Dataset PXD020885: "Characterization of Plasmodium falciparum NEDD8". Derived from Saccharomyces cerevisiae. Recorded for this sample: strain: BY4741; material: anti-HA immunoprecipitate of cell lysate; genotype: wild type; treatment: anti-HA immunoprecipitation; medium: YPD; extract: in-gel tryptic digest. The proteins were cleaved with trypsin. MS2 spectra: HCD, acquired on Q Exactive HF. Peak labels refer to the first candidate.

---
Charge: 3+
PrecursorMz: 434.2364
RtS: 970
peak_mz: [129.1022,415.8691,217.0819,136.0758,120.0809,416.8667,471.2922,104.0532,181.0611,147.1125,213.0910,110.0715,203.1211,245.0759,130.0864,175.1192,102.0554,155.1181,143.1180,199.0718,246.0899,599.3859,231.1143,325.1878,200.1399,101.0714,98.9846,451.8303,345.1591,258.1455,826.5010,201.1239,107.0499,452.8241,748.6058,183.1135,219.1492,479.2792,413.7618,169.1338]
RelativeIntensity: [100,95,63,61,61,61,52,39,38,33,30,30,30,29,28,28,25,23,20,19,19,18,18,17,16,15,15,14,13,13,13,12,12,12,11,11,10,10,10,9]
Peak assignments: 147.1125 (y1 +K), 471.2922 (y4 +PVQ), 599.3859 (y5 +K), 413.7618 (y7^2 +NI), 479.2792 (y8^2 +M), 245.0759 (b2 +DE), 129.1022 (y1-H2O), 130.0864 (y1-NH3), 258.1455 (y2-NH3), 217.0819 (a2), 325.1878 (int PVQ), 345.1591 (int VMN), 101.0714 (imm(Q)), 102.0554 (imm(E)), 104.0532 (imm(M))
Matches: {"DEVMNIKPVQK": "99%"}
PTMs: none | Theoretical neutral mass: 1299.6857 Da | Precursor error: +1.3 ppm | Matched intensity: 41% | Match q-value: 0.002 | Precursor neutral mass: 1299.687 Da | Residues the ladder does not order: D1-E2, N5-I6, P8-Q10